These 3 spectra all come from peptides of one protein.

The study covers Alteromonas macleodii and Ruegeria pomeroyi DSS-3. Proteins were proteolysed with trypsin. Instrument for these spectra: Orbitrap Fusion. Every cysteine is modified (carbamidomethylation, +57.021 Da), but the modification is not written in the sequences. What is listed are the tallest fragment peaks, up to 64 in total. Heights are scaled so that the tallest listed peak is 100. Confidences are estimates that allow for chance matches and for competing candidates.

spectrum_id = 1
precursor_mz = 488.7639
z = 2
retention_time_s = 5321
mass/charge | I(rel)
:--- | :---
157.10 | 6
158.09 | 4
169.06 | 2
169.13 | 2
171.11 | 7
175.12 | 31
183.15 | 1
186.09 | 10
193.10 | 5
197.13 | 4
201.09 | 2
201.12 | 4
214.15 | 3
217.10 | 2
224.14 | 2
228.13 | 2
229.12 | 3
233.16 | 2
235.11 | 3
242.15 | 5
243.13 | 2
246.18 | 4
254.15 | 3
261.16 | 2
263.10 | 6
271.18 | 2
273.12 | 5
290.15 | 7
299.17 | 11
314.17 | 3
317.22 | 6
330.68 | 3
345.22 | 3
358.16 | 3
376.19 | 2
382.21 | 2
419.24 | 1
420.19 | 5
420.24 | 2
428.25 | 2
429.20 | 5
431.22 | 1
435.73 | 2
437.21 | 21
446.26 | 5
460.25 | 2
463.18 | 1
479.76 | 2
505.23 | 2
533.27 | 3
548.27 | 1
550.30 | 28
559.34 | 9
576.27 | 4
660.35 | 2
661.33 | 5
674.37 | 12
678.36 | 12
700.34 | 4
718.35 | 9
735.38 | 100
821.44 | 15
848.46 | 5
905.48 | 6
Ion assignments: 175.12 is y1 | 290.15 is y2 | 437.21 is y3 | 550.30 is y4 | 678.36 is y5 | 735.38 is y6 | 848.46 is y7 | 905.48 is y8 | 242.15 is b3 | 299.17 is b4 | 158.09 is y1-NH3 | 273.12 is y2-NH3 | 420.19 is y3-NH3 | 533.27 is y4-NH3 | 660.35 is y5-H2O | 661.33 is y5-NH3 | 330.68 is y5-H2O^2 | 718.35 is y6-NH3 | 224.14 is b3-H2O | 214.15 is a3 | 271.18 is a4 | 479.76 is parent-H2O^2 | 171.11 is internal GI | 186.09 is internal GQ | 228.13 is internal GIG | 233.16 is internal LF-CO | 235.11 is internal FD-CO | 261.16 is internal LF | 263.10 is internal FD | 376.19 is internal LFD
Assignment: AGIGQLFDR (very high, 99%)
Probably co-isolated: GVFDIEAVK, charge 2, m/z 489.27; its peaks: 157.10 is b2 | 246.18 is y2 | 317.22 is y3 | 446.26 is y4 | 559.34 is y5 | 674.37 is y6 | 821.44 is y7

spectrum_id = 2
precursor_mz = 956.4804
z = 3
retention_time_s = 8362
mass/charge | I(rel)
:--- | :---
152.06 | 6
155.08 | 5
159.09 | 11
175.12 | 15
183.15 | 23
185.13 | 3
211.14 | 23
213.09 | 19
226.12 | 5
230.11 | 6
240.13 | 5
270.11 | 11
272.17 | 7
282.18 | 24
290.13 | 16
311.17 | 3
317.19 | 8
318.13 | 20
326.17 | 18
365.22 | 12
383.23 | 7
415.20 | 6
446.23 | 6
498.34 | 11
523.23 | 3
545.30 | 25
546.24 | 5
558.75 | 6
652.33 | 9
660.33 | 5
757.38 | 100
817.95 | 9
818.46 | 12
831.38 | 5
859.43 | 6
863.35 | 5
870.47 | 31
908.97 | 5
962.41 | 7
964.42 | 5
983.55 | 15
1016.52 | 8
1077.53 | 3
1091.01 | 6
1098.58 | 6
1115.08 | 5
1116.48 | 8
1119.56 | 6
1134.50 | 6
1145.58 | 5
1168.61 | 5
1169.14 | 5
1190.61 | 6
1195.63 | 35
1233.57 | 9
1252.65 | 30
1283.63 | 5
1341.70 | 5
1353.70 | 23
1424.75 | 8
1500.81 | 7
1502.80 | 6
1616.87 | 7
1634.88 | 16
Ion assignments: 175.12 is y1 | 317.19 is y3 | 446.23 is y4 | 545.30 is y5 | 660.33 is y6 | 757.38 is y7 | 870.47 is y8 | 983.55 is y9 | 1098.58 is y10 | 1195.63 is y11 | 1252.65 is y12 | 1353.70 is y13 | 1424.75 is y14 | 1634.88 is y16 | 817.95 is y16^2 | 318.13 is b2 | 546.24 is b4 | 863.35 is b7 | 962.41 is b8 | 1134.50 is b10 | 1233.57 is b11 | 1616.87 is y16-H2O | 1116.48 is b10-H2O | 290.13 is a2 | 155.08 is internal GP | 183.15 is internal PL-CO | 185.13 is internal LA | 211.14 is internal PL | 213.09 is internal PD | 230.11 is internal ATG | 270.11 is internal GPD | 282.18 is internal PLA | 326.17 is internal PDL | 383.23 is internal PLAT | 415.20 is internal WLD | 159.09 is imm. W
Assignment: MWLDMEGVTAVPLATGPDLLPDVEAAR (very high, 99%)

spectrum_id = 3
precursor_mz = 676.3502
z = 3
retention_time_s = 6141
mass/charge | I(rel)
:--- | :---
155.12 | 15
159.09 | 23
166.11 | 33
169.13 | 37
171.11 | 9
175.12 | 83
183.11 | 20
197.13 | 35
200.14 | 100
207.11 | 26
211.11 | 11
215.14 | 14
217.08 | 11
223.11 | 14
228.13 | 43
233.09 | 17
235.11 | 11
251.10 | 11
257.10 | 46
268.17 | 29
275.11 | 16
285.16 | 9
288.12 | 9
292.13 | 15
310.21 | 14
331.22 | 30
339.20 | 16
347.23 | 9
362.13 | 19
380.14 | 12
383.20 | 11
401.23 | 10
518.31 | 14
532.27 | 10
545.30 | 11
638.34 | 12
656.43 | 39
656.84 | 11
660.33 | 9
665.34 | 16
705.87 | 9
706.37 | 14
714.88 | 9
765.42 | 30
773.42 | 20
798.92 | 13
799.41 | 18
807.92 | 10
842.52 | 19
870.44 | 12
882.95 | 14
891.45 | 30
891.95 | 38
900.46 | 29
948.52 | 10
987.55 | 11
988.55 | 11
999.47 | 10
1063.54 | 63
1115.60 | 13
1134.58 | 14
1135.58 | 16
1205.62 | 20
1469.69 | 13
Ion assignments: 175.12 is y1 | 331.22 is y2 | 166.11 is y2^2 | 401.23 is y6^2 | 665.34 is y11^2 | 714.88 is y12^2 | 807.92 is y13^2 | 900.46 is y15^2 | 638.34 is y16^3 | 228.13 is b2 | 285.16 is b3 | 705.87 is y12-H2O^2 | 706.37 is y12-NH3^2 | 798.92 is y13-H2O^2 | 891.45 is y15-H2O^2 | 891.95 is y15-NH3^2 | 211.11 is b2-NH3 | 200.14 is a2 | 171.11 is internal LG | 159.09 is imm. W | 799.41 is y13-H2O^2 isotope
Assignment: NLGQWVAGERDEILDRR (very high, 99%)

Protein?
aspartate transaminase (SPO2144, Q5LRI4, Ruegeria pomeroyi).

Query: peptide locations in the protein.
MWLDMEGVTAVPLATGPDLLPDVEAAR (131-157), NLGQWVAGERDEILDRR (283-299), AGIGQLFDR (377-385).

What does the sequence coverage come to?
They cover 53 of 391 residues (14%).